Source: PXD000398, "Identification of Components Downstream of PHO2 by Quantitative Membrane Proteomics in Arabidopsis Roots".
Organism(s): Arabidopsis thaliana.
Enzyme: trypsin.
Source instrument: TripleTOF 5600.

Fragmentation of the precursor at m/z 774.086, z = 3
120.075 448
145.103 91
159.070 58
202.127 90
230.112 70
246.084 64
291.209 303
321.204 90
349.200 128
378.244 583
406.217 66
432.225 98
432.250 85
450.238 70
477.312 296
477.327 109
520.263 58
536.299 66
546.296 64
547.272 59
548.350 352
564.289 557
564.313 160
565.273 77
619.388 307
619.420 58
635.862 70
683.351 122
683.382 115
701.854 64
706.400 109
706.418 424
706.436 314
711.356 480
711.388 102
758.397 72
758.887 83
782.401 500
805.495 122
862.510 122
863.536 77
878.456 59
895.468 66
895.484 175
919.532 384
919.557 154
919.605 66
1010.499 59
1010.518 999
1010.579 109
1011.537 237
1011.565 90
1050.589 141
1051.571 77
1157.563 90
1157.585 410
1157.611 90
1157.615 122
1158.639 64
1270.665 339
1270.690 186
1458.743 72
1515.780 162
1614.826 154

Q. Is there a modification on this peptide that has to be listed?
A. Yes (an iTRAQ 4-plex tag on the N-terminus and an iTRAQ 4-plex tag on K20).

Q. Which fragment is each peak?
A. b1 202.13, internal SAA 230.11, y1 291.21, a2 321.20, b2 349.20, y2 378.24, b3 450.24, y3 477.31, b4-NH3 547.27, y4 548.35, b4 564.29, y5 619.39, y6 706.42, b5 711.36, b6 782.40, y7 805.50, y8 862.51, b7-NH3 878.46, b7 895.48, y9 919.53, b8 1010.50, y10 1050.59, b9 1157.59, b10 1270.67, b12 1458.74, b14 1614.83

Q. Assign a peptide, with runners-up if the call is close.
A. [iTRAQ4plex]-GFTNFALDFLMGGVSAAVSK[iTRAQ4plex] 0.99

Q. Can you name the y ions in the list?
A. y1, y2, y3, y4, y5, y6, y7, y8, y9 and y10.

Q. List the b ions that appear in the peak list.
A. b1, b2, b3, b4, b5, b6, b7, b8, b9, b10, b12 and b14.